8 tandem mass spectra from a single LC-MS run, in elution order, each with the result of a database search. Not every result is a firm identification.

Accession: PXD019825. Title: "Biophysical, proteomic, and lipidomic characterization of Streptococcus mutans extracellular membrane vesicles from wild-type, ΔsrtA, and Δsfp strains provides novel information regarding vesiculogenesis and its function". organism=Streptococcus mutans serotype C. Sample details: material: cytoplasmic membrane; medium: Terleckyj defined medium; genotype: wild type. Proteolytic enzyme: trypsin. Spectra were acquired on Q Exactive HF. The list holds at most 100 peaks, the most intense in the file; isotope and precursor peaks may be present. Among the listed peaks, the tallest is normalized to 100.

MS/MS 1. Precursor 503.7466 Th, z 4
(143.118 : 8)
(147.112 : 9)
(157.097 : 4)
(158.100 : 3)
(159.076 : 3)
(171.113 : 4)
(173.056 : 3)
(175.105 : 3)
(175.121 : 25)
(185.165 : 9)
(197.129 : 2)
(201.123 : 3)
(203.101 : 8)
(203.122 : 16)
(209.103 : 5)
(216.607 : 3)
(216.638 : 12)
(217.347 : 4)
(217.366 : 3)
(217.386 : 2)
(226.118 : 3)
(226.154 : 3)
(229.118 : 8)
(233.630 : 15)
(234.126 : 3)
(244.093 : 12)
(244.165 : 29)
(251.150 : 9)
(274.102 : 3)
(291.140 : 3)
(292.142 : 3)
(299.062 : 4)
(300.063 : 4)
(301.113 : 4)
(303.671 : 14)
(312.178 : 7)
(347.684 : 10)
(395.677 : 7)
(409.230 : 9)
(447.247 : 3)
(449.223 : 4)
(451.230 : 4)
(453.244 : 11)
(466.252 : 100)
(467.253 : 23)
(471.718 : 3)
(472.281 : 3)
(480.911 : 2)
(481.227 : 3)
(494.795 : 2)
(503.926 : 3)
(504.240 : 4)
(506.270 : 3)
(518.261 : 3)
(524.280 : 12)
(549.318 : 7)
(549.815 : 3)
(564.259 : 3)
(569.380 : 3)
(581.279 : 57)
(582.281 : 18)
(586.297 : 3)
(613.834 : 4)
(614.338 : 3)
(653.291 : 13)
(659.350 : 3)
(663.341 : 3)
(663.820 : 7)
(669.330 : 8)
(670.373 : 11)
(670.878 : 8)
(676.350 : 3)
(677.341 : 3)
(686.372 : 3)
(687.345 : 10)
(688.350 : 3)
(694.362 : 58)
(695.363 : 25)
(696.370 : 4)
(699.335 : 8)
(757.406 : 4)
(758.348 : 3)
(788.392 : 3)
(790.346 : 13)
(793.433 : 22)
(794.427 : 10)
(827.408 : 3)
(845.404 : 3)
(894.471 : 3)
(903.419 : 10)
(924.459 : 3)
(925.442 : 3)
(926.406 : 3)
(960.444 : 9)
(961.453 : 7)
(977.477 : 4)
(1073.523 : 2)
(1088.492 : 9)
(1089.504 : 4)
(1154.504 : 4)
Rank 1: TTIHAYTGDQMVLDGPHR
Confidence: 99%
Fragment matches: internal TG at 159.076, internal GD at 173.056, a2 at 175.105, y1 at 175.121, internal LD-CO at 201.123, b2 at 203.101, internal HA at 209.103, internal LD at 229.118, y4^2 at 233.630, internal DQ at 244.093, internal IH at 251.150, internal TGD at 274.102, y5^2 at 291.140, internal GPH at 292.142, internal GDQ at 301.113, y2 at 312.178, y6^2 at 347.684, y3 at 409.230, y4-NH3 at 449.223, b4 at 453.244, y4 at 466.252, y4 M+1 at 467.253, b9-H2O^2 at 471.718, b5-H2O at 506.270, y9-NH3^2 at 518.261, b5 at 524.280, y5-NH3 at 564.259, y5 at 581.279, y5 M+1 at 582.281, a6 at 659.350, b6-H2O at 669.330, y6-H2O at 676.350, y6-NH3 at 677.341, b6 at 687.345, b6 M+1 at 688.350, y6 at 694.362, y6 M+1 at 695.363, y6 M+2 at 696.370, b7 at 788.392, y7 at 793.433, b8-H2O at 827.408, b8 at 845.404, y8 at 924.459, b9 at 960.444, b9 M+1 at 961.453, b10 at 1088.492, b10 M+1 at 1089.504

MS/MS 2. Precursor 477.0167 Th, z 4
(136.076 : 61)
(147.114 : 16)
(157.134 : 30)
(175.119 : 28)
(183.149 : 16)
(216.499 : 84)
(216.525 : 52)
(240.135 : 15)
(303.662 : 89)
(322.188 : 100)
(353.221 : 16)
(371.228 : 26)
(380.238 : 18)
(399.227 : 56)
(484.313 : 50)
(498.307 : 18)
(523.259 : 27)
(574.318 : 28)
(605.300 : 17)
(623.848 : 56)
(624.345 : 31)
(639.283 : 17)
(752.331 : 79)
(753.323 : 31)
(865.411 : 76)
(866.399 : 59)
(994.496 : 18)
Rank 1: LKEIIVSQKLNDSN[+0.9840]FR
Confidence: 50%
Alternative assignments: LKEIIVSQKLN[+0.9840]DSNFR - 25%; LKEIIVSQ[+0.9840]KLNDSNFR - 10%
Positional isomers that this scan does not fully resolve.
Fragment matches, assuming the first: y1 at 175.119, y2 at 322.188, b3-H2O at 353.221, b3 at 371.228, b4 at 484.313, y10^2 at 605.300, y5 at 639.283, y6 at 753.323, y7 at 866.399, y8 at 994.496

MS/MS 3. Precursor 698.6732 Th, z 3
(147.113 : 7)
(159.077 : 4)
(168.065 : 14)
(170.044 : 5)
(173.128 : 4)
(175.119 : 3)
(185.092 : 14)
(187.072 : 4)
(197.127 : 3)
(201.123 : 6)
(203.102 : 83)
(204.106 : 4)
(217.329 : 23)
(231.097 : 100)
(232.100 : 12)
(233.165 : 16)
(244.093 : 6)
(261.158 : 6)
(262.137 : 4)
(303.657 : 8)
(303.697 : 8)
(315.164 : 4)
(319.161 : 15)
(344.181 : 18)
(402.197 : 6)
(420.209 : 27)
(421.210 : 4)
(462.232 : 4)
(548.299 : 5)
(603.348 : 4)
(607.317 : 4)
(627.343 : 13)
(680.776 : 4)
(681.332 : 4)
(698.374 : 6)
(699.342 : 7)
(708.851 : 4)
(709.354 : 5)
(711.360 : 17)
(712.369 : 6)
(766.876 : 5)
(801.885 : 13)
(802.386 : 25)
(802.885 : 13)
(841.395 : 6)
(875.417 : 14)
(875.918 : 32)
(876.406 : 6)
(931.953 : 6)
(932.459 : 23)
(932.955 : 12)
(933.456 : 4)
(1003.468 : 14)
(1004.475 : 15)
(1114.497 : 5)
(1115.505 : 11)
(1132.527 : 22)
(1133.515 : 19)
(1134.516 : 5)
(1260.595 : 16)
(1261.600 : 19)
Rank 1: TELFADGVKEYEYKTGDK at M+1
Confidence: 99%
Fragment matches: y1 at 147.113, internal TG at 159.077, internal AD at 187.072, a2 at 203.102, a2 M+1 at 204.106, b2 at 231.097, b2 M+1 at 232.100, internal LF-CO at 233.165, internal ADG at 244.093, internal LF at 261.158, y2 at 262.137, y3 at 319.161, b3 at 344.181, y4-H2O at 402.197, y4 at 420.209, internal KEY at 421.210, y5 at 548.299, y12^2 at 708.851, y12^2 M+1 at 709.354, y6 at 711.360, y6 M+1 at 712.369, y14^2 at 801.885, y14^2 M+1 at 802.386, y14^2 M+2 at 802.885, y15^2 at 875.417, y15^2 M+1 at 875.918, y16^2 at 931.953, y16^2 M+1 at 932.459, y16^2 M+2 at 932.955, y16^2 M+3 at 933.456, y8 at 1003.468, y8 M+1 at 1004.475, y9-H2O at 1114.497, y9-H2O M+1 at 1115.505, y9 at 1132.527, y10 at 1260.595, y10 M+1 at 1261.600

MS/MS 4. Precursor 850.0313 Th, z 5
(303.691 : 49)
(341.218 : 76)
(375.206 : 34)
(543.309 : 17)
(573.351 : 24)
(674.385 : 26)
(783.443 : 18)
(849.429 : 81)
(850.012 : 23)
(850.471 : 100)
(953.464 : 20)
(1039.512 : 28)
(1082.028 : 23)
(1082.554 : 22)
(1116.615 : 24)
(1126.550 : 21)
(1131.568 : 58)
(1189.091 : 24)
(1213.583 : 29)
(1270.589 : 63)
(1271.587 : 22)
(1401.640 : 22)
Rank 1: NIIPSNKTVQNSDTVKNHELAQAVIQMGSSSDYTVVMPK at M+2
Confidence: 25%
Alternative assignments: NIIPSNKTVQNSDTVKN[+0.9840]HELAQAVIQMGSSSDYTVVMPK at M+1 - 10%; NIIPSN[+0.9840]KTVQNSDTVKNHELAQAVIQMGSSSDYTVVMPK at M+1 - 10%; NIIPSNKTVQN[+0.9840]SDTVKNHELAQAVIQMGSSSDYTVVMPK at M+1 - 10%
The 1 Da shift has two readings: isotope or deamidation.
Fragment matches, assuming the first: b3 at 341.218, y3 at 375.206, y5 at 573.351, y6 at 674.385, y9 at 1039.512, y10 at 1126.550, y11 at 1213.583, y12 at 1270.589, y12 M+1 at 1271.587, y13 at 1401.640

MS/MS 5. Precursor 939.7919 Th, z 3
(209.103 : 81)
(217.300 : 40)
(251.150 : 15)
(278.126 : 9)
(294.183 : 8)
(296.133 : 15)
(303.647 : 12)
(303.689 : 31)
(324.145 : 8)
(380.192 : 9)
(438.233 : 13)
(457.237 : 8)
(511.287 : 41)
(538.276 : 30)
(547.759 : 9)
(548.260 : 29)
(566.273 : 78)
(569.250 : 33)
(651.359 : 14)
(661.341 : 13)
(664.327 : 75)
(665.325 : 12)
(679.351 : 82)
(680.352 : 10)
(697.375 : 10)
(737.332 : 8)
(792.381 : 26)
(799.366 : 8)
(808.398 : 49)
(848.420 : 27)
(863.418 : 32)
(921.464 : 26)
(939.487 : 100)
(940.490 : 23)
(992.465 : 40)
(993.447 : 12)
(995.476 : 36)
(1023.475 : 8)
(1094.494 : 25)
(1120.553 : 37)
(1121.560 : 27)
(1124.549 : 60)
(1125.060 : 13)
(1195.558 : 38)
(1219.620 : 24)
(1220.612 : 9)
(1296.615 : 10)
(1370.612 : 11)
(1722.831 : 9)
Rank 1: HASIC[+57.0215]PASAQAFENLVKEAGAPEGSFK at M+1
Confidence: 98%
Fragment matches: b2 at 209.103, b3-H2O at 278.126, y2 at 294.183, b3 at 296.133, y4 at 438.233, b11^2 at 547.759, b11^2 M+1 at 548.260, b5 at 569.250, y6 at 664.327, y6 M+1 at 665.325, b7 at 737.332, y8 at 792.381, b15^2 at 799.366, y9 at 863.418, y10 at 992.465, b10 at 1023.475, b11 at 1094.494, y11 at 1120.553, y11 M+1 at 1121.560, y22^2 at 1124.549, y22^2 M+1 at 1125.060, y23-H2O^2 at 1195.558, y12 at 1219.620, b13 at 1370.612, y16 at 1722.831

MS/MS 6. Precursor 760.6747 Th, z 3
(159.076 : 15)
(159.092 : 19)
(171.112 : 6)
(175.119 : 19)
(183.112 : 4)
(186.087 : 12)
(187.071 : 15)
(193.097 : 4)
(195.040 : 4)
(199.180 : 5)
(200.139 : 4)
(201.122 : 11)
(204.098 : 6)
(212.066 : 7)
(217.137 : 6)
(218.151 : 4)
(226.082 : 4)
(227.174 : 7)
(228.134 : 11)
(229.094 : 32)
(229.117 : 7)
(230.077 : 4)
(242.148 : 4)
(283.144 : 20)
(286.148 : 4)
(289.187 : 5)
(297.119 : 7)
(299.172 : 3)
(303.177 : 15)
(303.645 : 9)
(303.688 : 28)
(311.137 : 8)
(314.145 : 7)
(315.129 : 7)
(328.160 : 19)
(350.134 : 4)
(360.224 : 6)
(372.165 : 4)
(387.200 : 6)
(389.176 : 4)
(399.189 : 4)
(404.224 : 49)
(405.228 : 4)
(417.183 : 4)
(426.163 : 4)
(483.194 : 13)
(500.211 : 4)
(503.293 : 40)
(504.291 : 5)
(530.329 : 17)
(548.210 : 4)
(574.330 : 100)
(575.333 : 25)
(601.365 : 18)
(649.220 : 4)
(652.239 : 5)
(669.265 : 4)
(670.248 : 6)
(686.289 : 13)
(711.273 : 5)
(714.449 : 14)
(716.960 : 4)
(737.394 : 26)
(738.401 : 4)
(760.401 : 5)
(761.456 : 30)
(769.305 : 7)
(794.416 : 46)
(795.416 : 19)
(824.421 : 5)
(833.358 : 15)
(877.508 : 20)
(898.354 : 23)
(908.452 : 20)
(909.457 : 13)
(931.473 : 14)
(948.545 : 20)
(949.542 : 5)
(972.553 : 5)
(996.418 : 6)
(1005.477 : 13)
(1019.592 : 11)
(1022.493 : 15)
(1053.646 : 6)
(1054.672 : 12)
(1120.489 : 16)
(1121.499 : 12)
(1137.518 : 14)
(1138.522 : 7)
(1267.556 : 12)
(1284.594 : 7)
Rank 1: N[+0.9840]AQGQWFYFDNNGYAVTGAR
Confidence: 60%
Alternative assignments: NAQ[+0.9840]GQWFYFDNNGYAVTGAR - 20%; NAQGQ[+0.9840]WFYFDNNGYAVTGAR - 15%
Positional isomers that this scan does not fully resolve.
Fragment matches, assuming the first: a2 at 159.076, Imm-W at 159.092, internal AV at 171.112, y1 at 175.119, internal VT-H2O at 183.112, internal QG at 186.087, b2 at 187.071, internal VT at 201.122, internal NN at 229.094, internal DN at 230.077, internal FY-CO at 283.144, y3-NH3 at 286.148, b3-H2O at 297.119, y3 at 303.177, internal FY at 311.137, internal QGQ at 314.145, b3 at 315.129, internal GQW at 372.165, y4-NH3 at 387.200, y4 at 404.224, y4 M+1 at 405.228, internal YFD at 426.163, b5 at 500.211, y5 at 503.293, y6 at 574.330, y6 M+1 at 575.333, b6-NH3 at 669.265, b6 at 686.289, y7 at 737.394, y7 M+1 at 738.401, y8 at 794.416, y8 M+1 at 795.416, b7 at 833.358, y9 at 908.452, y9 M+1 at 909.457, b8 at 996.418, y10-NH3 at 1005.477, y10 at 1022.493, y11-NH3 at 1120.489, y11-NH3 M+1 at 1121.499, y11 at 1137.518, y11 M+1 at 1138.522, y12-NH3 at 1267.556, y12 at 1284.594

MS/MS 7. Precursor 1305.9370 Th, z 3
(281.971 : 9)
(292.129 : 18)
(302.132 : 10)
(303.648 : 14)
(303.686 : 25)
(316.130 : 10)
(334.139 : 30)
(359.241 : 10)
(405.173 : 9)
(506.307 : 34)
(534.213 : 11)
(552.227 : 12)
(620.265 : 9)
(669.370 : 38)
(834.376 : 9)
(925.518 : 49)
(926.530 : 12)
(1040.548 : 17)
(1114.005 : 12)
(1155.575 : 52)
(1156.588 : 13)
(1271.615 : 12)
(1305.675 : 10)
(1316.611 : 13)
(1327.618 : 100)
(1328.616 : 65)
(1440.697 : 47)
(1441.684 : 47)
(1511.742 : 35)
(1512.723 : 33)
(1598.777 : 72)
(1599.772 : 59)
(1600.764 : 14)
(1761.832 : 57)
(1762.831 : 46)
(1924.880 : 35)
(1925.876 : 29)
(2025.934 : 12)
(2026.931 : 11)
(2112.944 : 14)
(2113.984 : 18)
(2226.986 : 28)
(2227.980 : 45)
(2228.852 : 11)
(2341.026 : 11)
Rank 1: YSTAEYNNLDIYQINSTYYSALGDDDQKYFLAR at M+1
Confidence: 30%
Alternative assignments: YSTAEYNNLDIYQ[+0.9840]INSTYYSALGDDDQKYFLAR - 25%; YSTAEYNNLDIYQIN[+0.9840]STYYSALGDDDQKYFLAR - 20%; YSTAEYN[+0.9840]NLDIYQINSTYYSALGDDDQKYFLAR - 10%
The 1 Da shift has two readings: isotope or deamidation.
Fragment matches, assuming the first: internal YQ at 292.129, internal TAE at 302.132, b3-H2O at 334.139, y3 at 359.241, b4-H2O at 405.173, y4 at 506.307, b5-H2O at 534.213, b5 at 552.227, y5 at 669.370, y7 at 925.518, y7 M+1 at 926.530, y8 at 1040.548, y19^2 at 1114.005, y9 at 1155.575, y9 M+1 at 1156.588, y11 at 1327.618, y11 M+1 at 1328.616, y12 at 1440.697, y13 at 1511.742, y14 at 1598.777, y14 M+1 at 1599.772, y14 M+2 at 1600.764, y15 at 1761.832, y15 M+1 at 1762.831, y16 at 1924.880, y16 M+1 at 1925.876, y17 at 2025.934, y17 M+1 at 2026.931, y18 at 2112.944, y19 at 2226.986, y19 M+1 at 2227.980

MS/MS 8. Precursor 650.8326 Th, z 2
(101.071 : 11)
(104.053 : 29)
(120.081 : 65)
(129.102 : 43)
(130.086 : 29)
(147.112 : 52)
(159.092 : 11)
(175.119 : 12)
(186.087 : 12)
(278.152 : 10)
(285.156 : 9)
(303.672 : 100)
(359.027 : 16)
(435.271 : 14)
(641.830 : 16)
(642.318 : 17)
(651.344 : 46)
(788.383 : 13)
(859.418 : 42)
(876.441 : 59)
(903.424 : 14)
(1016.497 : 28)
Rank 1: QGVLDLIDFMK, carrying a sodium ion in place of a proton (+21.982 Da) at an undetermined site
Confidence: 90%
Fragment matches: a1 at 101.071, Imm-M at 104.053, Imm-F at 120.081, y1-H2O at 129.102, y1-NH3 at 130.086, y1 at 147.112, b2 at 186.087, y2 at 278.152, b3 at 285.156, precursor-H2O^2 at 641.830, precursor-NH3^2 at 642.318, b8-NH3 at 859.418, b8 at 876.441, y7 at 903.424, y8 at 1016.497